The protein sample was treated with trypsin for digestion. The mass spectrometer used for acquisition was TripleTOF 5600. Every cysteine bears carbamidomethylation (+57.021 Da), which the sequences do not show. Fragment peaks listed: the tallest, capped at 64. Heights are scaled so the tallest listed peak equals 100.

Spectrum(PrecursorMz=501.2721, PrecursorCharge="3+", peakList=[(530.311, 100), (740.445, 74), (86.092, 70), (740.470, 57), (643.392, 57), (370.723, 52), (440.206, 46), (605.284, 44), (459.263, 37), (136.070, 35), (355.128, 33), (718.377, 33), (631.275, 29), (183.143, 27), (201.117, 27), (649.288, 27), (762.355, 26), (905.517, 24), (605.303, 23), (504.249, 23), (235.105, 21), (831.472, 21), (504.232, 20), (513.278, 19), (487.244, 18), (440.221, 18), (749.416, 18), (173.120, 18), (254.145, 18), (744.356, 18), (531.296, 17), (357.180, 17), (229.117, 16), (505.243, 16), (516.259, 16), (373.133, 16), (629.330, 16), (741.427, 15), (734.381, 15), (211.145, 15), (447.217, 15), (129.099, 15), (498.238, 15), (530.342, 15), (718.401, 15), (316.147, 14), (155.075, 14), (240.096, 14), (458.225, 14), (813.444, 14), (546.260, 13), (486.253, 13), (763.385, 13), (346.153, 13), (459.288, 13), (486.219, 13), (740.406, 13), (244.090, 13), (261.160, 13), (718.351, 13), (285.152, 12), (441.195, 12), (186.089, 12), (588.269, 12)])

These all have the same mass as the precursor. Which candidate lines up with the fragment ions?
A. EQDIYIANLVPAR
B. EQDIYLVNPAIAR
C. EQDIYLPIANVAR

Best fit: C

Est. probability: 0.99
Fragment matches:
- b2-H2O, 240.096
- b3-H2O, 355.128
- y7(2+), 370.723
- b3, 373.133
- a4, 458.225
- y4, 459.263
- b4, 486.219
- y5-NH3, 513.278
- y5, 530.311
- b5-H2O, 631.275
- y6, 643.392
- b5, 649.288
- y7, 740.445
- b6-H2O, 744.356
- b6, 762.355